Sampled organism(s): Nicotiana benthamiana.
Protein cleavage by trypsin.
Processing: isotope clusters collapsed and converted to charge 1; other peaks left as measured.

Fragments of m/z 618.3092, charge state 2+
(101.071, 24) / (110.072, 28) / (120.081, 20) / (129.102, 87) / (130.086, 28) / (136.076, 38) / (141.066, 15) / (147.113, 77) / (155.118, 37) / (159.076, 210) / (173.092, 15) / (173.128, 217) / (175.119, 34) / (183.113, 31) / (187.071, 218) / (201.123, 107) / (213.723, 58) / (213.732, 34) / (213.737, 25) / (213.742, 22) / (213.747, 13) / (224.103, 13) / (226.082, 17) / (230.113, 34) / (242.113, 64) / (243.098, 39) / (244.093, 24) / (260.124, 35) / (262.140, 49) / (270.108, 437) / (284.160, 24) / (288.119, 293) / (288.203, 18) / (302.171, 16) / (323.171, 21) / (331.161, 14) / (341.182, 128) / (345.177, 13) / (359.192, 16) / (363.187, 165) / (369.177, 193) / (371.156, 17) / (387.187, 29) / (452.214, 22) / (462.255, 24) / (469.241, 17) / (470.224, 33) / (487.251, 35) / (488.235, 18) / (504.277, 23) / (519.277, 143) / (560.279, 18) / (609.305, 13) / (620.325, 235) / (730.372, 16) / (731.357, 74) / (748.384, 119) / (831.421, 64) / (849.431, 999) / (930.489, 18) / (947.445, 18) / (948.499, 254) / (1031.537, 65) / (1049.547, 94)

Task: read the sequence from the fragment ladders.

The precursor appears at m/z 618.3092 with charge 2+; its neutral mass is 1234.604 Da.

y ladder from the C-terminus, baseline water + proton = 19.018:
y1 147.113: +128.095 = K
y2 262.140: +115.027 = D
y3 363.187: +101.047 = T
y4 462.255: +99.068 = V
y5 519.277: +57.022 = G
y6 620.325: +101.048 = T
y7 748.384: +128.059 = Q
y8 849.431: +101.047 = T
y9 948.499: +99.068 = V
y10 1049.547: +101.048 = T
Whole peptide (MH+) minus the last y ion: 186.06 = tentatively W, or A + D, or E + G, order unknown

b ladder (N-terminus first), start = proton (1.007):
b 187.071: +186.064 = tentatively W, or A + D, or E + G, order unknown
b 288.119: +101.048 = T
b 387.187: +99.068 = V
b 488.235: +101.048 = T

From these steps alone: [186.064 Da]TVTQTGVTDK.

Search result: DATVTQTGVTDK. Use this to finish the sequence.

The gap of 186.064 is DA, calculated 186.064.
Its calculated mass is 1234.604 Da, and the precursor gives 1234.604.

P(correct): 99%
Annotated peaks: 101.071 Q immonium | 129.102 y1-18 | 130.086 y1-17 | 147.113 y1 | 159.076 a2 | 173.092 internal-AT | 173.128 internal-TV-28 | 183.113 internal-TV-18 | 187.071 b2 | 201.123 internal-TV | 230.113 internal-TQ | 260.124 a3 | 262.140 y2 | 270.108 b3-18 | 284.160 internal-TVT-18 | 288.119 b3 | 302.171 internal-TVT | 331.161 internal-TQT | 345.177 y3-18 | 359.192 a4 | 363.187 y3 | 369.177 b4-18 | 387.187 b4 | 462.255 y4 | 470.224 b5-18 | 488.235 b5 | 519.277 y5 | 609.305 p-18^2 | 620.325 y6 | 730.372 y7-18 | 731.357 y7-17 | 748.384 y7 | 831.421 y8-18 | 849.431 y8 | 930.489 y9-18 | 948.499 y9 | 1031.537 y10-18 | 1049.547 y10